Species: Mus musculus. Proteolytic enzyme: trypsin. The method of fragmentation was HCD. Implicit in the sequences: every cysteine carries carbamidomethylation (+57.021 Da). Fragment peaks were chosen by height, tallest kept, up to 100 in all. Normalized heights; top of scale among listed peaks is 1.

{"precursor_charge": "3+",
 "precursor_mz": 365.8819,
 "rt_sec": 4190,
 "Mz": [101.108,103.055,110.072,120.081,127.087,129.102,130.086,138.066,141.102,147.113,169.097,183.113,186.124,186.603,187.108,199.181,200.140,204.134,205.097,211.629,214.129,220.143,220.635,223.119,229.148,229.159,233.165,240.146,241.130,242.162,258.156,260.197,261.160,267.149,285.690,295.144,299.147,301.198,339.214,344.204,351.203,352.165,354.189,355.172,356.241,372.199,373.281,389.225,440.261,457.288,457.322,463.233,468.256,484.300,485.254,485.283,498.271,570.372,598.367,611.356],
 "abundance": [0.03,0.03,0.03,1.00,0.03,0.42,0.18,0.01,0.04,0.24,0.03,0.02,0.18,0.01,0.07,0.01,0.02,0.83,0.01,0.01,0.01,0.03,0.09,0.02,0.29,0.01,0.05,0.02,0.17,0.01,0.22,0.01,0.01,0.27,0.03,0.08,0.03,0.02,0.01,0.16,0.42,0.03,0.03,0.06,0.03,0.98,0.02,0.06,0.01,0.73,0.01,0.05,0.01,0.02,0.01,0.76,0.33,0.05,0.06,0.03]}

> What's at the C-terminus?
Residue: lysine (K).

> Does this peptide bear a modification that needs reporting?
No modifications to list.

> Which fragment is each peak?
147.113 [y1]; 204.134 [y2]; 351.203 [y3]; 498.271 [y4]; 611.356 [y5]; 258.156 [b2]; 372.199 [b3]; 186.603 [b3 2+]; 485.283 [b4]; 598.367 [b5]; 129.102 [y1-H2O]; 130.086 [y1-NH3]; 186.124 [y2-H2O]; 187.108 [y2-NH3]; 240.146 [b2-H2O]; 241.130 [b2-NH3]; 354.189 [b3-H2O]; 355.172 [b3-NH3]; 468.256 [b4-NH3]; 344.204 [a3]; 457.288 [a4]; 570.372 [a5]; 205.097 [int(FG)]; 233.165 [int(IF-CO)]; 261.160 [int(IF)]; 267.149 [int(FF-CO)]; 295.144 [int(FF)]; 352.165 [int(FFG)]; 101.108 [imm K]; 120.081 [imm F]

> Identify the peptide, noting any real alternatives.
#1 TRNIIFFGK | 99%

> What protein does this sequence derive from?
Serpin B5 (Serpinb5, P70124), residues 363 to 371.

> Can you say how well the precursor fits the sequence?
The m/z calculates to 365.8818, so the error is +0.2 ppm.

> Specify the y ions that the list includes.
y1, y2, y3, y4 and y5.

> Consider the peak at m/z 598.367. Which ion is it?
m/z 598.367 is due to b5, that is, the first 5 residues (TRNII), charge 1+.